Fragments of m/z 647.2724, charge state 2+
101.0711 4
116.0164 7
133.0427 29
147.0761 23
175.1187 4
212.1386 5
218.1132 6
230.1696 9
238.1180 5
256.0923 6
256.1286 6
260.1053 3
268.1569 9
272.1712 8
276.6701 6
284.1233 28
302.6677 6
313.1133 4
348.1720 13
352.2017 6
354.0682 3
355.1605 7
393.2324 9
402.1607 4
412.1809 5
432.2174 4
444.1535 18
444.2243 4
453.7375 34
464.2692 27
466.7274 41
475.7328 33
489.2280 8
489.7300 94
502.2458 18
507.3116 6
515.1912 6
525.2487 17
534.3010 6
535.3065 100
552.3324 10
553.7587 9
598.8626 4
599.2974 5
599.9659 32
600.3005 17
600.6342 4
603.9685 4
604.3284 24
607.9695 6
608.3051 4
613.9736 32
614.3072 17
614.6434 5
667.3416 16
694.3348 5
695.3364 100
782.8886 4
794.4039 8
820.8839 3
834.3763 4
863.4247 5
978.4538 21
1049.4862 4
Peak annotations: {"imm(C(cam))": 133.0427, "y2": 147.0761, "y3": 218.1132, "intact tag": 230.1696, "int(S[Phospho]DA)": 354.0682, "b1": 393.2324, "y5-98": 402.1607, "b2": 464.2692, "a3": 507.3116, "b3": 535.3065, "a4": 667.3416, "b4": 695.3364, "b5": 794.4039, "b6-98": 863.4247, "b7-98": 978.4538, "b8-98": 1049.4862}
Call: [TMT6plex]-YAAC[Carbamidomethyl]VS[Phospho]DAGA (almost certain)
Modified residues: a TMT 6/10/11-plex tag on the N-terminus, carbamidomethylation on C4 and phosphorylation on S6; Molecular formula: C48[13C]4H82N12[15N]O21PS; Explained intensity: 38%; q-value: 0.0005; Source protein: Ribosome biogenesis protein wdr12 (wdr12, Q6NX08); Location: 413-422; Species: Danio rerio

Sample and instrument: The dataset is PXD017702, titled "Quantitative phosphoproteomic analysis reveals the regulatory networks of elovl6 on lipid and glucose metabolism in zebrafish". The sample analysed here came from Danio rerio. Recorded for this sample: material: liver; extract: IMAC phosphopeptide enrichment; tmt mix: wild type and elovl6 knockout livers. Enzyme used for proteolysis: trypsin. Peptides were fragmented with HCD and the spectra were recorded on Q Exactive Plus.